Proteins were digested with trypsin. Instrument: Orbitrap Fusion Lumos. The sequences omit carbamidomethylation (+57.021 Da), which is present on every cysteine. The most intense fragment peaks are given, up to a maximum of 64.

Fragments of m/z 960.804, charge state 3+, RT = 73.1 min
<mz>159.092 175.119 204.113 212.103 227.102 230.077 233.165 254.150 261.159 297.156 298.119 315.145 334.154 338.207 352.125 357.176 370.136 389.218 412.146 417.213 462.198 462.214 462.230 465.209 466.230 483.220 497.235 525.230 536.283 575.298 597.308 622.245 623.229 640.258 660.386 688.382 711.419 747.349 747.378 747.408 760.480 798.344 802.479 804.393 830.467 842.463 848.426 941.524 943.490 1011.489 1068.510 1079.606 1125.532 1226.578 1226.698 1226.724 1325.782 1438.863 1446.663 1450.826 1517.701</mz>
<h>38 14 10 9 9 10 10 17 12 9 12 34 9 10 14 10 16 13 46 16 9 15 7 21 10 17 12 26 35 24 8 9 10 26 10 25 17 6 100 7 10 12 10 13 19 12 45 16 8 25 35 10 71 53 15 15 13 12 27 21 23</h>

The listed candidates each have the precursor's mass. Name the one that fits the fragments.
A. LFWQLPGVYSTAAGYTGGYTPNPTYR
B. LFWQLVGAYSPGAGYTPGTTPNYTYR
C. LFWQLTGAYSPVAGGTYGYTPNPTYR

Selected: A, LFWQLPGVYSTAAGYTGGYTPNPTYR. b and y ions matched to peaks: 15 for A, 4 for B and 11 for C.

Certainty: 98%
Interpreted peaks: imm W 159.092; y1 175.119; internal-PN 212.103; a2 233.165; internal-PGV 254.150; b2 261.159; internal-WQ 315.145; internal-FW 334.154; internal-PGVY 417.213; internal-FWQ 462.214; y4 536.283; b4 575.298; a5 660.386; b5 688.382; y6 747.378; b7 842.463; y7 848.426; b8 941.524; y8 1011.489; y9 1068.510; y10 1125.532; y11 1226.578; y13 1446.663; y14 1517.701